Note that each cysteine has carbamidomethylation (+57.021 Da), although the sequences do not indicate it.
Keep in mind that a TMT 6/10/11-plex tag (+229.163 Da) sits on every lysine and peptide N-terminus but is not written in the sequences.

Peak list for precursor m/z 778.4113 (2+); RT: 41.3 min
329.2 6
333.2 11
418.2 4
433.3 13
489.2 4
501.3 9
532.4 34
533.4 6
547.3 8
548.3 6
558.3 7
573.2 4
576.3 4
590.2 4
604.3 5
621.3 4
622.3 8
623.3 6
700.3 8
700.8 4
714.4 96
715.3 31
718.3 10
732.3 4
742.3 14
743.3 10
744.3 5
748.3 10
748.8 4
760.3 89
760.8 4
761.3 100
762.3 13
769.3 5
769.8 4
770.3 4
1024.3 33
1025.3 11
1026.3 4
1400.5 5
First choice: SEGSMSTDKR
Assignment confidence: highly likely, 90%
PTMs: only the fixed ones; Formula: C57[13C]8H112N16[15N]2O23S; Calculated monoisotopic mass: 1554.8078 Da; Explained intensity: 18%; Bonds covered: 3 of 9; Source protein: SAFB-like transcription modulator (SLTM, Q9NWH9); Residues the ladder does not order: S1-S4, M5-S6, T7-D8, K9-R10
Explained peaks:
329.2 6 ?
333.2 11 ?
418.2 4 ?
433.3 13 ?
489.2 4 ?
501.3 9 ?
532.4 34 y(2)
533.4 6 y(2) isotope
547.3 8 ?
548.3 6 ?
558.3 7 ?
573.2 4 b(4)-NH3
576.3 4 ?
590.2 4 b(4)
604.3 5 ?
621.3 4 ?
622.3 8 ?
623.3 6 ?
700.3 8 ?
700.8 4 ?
714.4 96 ?
715.3 31 ?
718.3 10 ?
732.3 4 ?
742.3 14 ?
743.3 10 ?
744.3 5 ?
748.3 10 y(4)
748.8 4 ?
760.3 89 ?
760.8 4 ?
761.3 100 ?
762.3 13 ?
769.3 5 precursor-H2O^2+
769.8 4 ?
770.3 4 ?
1024.3 33 b(8)
1025.3 11 b(8) isotope
1026.3 4 ?
1400.5 5 ?

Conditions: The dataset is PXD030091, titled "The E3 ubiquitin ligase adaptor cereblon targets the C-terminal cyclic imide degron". Species listed for the study: Homo sapiens and Bos taurus. The sample: strain: MM.1S; material: cells. The protease here was trypsin. Instrument: Orbitrap Fusion Lumos, CID. Fragment m/z values are accurate only to about 0.5.